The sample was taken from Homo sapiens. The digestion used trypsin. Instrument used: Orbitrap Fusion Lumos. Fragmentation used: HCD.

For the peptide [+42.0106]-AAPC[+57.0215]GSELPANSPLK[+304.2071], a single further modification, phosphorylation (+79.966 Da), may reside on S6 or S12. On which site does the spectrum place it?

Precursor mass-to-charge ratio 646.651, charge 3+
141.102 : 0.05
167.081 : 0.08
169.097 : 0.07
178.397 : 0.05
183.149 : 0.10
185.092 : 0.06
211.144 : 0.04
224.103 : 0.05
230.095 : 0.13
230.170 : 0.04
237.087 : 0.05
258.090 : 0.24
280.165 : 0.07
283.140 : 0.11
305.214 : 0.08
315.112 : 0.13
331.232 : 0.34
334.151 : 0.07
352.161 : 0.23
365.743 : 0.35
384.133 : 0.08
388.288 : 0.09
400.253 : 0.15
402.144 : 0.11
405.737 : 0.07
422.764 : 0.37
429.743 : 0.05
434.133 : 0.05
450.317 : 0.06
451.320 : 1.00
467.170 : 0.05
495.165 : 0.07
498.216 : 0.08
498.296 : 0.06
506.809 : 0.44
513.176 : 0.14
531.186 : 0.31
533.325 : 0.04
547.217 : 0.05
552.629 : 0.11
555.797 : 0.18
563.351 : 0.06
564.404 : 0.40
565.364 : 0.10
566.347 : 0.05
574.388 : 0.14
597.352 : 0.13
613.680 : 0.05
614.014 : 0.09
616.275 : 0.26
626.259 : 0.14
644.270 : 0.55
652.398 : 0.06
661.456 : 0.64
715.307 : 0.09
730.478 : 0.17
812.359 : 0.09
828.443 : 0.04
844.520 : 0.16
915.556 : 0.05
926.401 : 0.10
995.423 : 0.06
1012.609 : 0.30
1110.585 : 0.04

Ion(s) y_7++ at 555.797 and y_7 at 1110.585: match for S12, no match for S6. Modified at S12: [+42.0106]-AAPC[+57.0215]GSELPANS[+79.9663]PLK[+304.2071].

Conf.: 99%
Assigned peaks: 451.320 is y_1 | 564.404 is y_2 | 661.456 is y_3 | 331.232 is y_3++ | 1110.585 is y_7 | 555.797 is y_7++ | 185.092 is b_2 | 730.478 is y_4-H3PO4 | 365.743 is y_4-H3PO4++ | 844.520 is y_5-H3PO4 | 422.764 is y_5-H3PO4++ | 915.556 is y_6-H3PO4 | 1012.609 is y_7-H3PO4 | 506.809 is y_7-H3PO4++ | 563.351 is y_8-H3PO4++ | 167.081 is b_2-H2O | 141.102 is int AP-CO | 169.097 is int AP | 183.149 is int LP-CO | 211.144 is int LP | 230.095 is int PC[+57.0215]-CO | 258.090 is int PC[+57.0215] | 283.140 is int PAN | 315.112 is int PC[+57.0215]G | 402.144 is int PC[+57.0215]GS | 434.133 is int C[+57.0215]GSE | 531.186 is int PC[+57.0215]GSE | 644.270 is int PC[+57.0215]GSEL | 305.214 is tag ion